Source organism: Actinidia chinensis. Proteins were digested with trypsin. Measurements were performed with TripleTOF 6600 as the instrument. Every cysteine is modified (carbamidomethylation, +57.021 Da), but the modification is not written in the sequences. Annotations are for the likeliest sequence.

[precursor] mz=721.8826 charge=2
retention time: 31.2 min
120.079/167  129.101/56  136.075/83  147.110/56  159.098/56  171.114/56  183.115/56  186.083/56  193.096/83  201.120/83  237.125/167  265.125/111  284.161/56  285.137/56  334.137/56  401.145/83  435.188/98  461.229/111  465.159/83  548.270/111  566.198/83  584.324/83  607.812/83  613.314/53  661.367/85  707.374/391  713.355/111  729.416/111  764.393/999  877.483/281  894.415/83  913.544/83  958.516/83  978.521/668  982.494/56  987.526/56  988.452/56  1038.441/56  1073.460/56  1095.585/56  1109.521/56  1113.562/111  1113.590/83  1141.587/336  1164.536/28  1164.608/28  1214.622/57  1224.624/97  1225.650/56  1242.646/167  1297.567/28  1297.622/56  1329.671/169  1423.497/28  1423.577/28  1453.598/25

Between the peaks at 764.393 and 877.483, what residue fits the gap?
Here the gap is 113.090, a match for leucine or isoleucine (L/I) with its residue mass of 113.084.

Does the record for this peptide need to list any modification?
No, none to report.

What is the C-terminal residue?
Lysine, K.

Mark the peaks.
147.110 [y1 +K] | 707.374 [y6] | 764.393 [y7 +G] | 877.483 [y8 +I] | 978.521 [y9 +T] | 1141.587 [y10 +Y] | 1242.646 [y11 +T] | 1329.671 [y12 +S] | 201.120 [b2 +IS] | 129.101 [y1-H2O] | 1224.624 [y11-H2O] | 613.314 [y11-NH3(2+)] | 183.115 [b2-H2O] | 284.161 [b3-H2O] | 548.270 [b5-H2O] | 661.367 [b6-H2O] | 713.355 [p-NH3(2+)] | 171.114 [IG internal] | 120.079 [Imm-F] | 136.075 [Imm-Y]

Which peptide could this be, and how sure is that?
ISTYTIGPFQSTK
Confidence: confident
Also possible: none found

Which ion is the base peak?
What appears at m/z 764.393 is y7, namely the last 7 residues (GPFQSTK), charge 1+.

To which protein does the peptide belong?
Heat shock 70 protein (CEY00_Acc22250, A0A2R6PSR0), residues 462 to 474.

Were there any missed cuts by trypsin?
None present.